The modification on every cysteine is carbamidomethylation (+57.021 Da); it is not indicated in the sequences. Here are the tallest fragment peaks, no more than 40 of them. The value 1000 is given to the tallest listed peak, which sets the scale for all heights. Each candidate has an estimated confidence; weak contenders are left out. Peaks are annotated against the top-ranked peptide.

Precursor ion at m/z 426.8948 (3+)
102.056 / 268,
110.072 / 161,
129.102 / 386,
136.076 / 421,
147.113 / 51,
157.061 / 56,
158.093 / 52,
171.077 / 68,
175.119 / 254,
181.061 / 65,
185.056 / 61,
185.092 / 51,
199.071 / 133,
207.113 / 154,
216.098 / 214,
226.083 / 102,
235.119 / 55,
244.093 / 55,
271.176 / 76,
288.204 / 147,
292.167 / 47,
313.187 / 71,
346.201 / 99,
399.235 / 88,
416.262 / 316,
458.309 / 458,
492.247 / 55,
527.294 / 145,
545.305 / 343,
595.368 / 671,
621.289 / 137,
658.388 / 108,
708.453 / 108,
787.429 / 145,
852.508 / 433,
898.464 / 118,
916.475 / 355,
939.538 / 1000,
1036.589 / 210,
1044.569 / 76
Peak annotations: [(175.119, "y1 +R"), (288.204, "y2 +L"), (416.262, "y3 +Q"), (545.305, "y4 +E"), (658.388, "y5 +L"), (787.429, "y6 +E"), (916.475, "y7 +E"), (1044.569, "y8 +K"), (492.247, "b4"), (621.289, "b5 +E"), (158.093, "y1-NH3"), (271.176, "y2-NH3"), (399.235, "y3-NH3"), (527.294, "y4-H2O"), (898.464, "y7-H2O"), (207.113, "a2"), (102.056, "E immonium"), (136.076, "Y immonium")]
Candidate peptides: {"AYKEELEQLR": 0.99}
Modifications: none
Chemical formula: C56H91N15O19
Monoisotopic mass: 1277.6616 Da
Error: +0.8 ppm
Explained intensity: 42%
Protein: Chaperone protein ClpB (clpB, A0AAE6ITN5)
Position in protein: 474-483
Neutral mass: 1277.663 Da
Residues whose order the peaks leave open: A1-Y2
Likely co-fragmented peptide: NEPSGSLHGILR (3+), giving b2 244.093, y4 458.309, y5 595.368, y6 708.453, y8 852.508, y9 939.538, y10 1036.589

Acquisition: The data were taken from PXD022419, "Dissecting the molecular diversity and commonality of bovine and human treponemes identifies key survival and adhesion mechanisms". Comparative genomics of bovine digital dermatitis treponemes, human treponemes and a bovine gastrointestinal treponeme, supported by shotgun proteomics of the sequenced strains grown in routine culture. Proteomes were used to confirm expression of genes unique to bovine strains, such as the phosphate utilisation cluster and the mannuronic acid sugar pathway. Experimental condition: organism: Treponema phagedenis; material: cell pellet. The digesting enzyme was trypsin. MS instrument: Q Exactive.